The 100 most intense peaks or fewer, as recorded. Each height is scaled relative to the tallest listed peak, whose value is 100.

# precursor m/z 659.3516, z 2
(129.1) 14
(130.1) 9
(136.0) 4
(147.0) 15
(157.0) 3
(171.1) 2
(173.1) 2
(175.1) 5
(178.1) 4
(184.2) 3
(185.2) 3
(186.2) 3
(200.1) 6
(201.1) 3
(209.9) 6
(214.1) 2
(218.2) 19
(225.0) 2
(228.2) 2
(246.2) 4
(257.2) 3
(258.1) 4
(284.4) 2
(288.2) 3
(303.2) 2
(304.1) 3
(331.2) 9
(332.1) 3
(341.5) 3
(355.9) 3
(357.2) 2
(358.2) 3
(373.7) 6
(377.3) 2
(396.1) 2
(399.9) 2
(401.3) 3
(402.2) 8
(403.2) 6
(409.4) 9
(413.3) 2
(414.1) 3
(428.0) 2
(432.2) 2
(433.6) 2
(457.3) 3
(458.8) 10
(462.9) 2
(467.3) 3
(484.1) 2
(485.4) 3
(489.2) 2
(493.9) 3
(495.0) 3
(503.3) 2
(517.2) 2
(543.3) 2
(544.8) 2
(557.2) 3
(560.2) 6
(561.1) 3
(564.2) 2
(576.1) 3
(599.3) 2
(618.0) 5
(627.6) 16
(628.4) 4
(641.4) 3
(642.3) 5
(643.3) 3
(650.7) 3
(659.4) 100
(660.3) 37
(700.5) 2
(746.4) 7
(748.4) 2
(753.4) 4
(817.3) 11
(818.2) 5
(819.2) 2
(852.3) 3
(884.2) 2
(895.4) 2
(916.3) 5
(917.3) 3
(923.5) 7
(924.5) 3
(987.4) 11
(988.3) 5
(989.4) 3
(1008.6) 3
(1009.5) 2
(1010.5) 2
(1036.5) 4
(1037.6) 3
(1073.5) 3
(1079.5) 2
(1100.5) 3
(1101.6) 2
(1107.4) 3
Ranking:
  [Carbamidomethyl]-RAM[Oxidation]GEQAVALAK 45%
  RAM[Oxidation]GE[Carbamidomethyl]QAVALAK 35%
Precursor neutral mass: 1316.689 Da
Ion assignments, taking the likeliest candidate:
129.1: y1-H2O
147.0: y1
200.1: y2-H2O
214.1: b1
218.2: y2
257.2: a2
331.2: y3
373.7: b6²⁺
402.2: y4
409.4: b7²⁺
414.1: b3-H2O
432.2: b3
458.8: b8²⁺
489.2: b4
517.2: y10²⁺
700.5: y7
746.4: b6
817.3: b7
818.2: b7 M+1
916.3: b8
917.3: b8 M+1
987.4: b9
988.3: b9 M+1
1100.5: b10

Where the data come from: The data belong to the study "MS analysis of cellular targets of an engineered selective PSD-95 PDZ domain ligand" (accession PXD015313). This one is from Rattus norvegicus. Experimental condition: strain: Sprague-Dawley; material: brain lysate pull-down; extract: streptavidin pull-down, in-gel tryptic digest. The peptides result from digestion with trypsin. The mass spectrometer used was Orbitrap Fusion Lumos, with HCD as the fragmentation method. Fragments were measured at unit resolution, so match them within 0.5 m/z.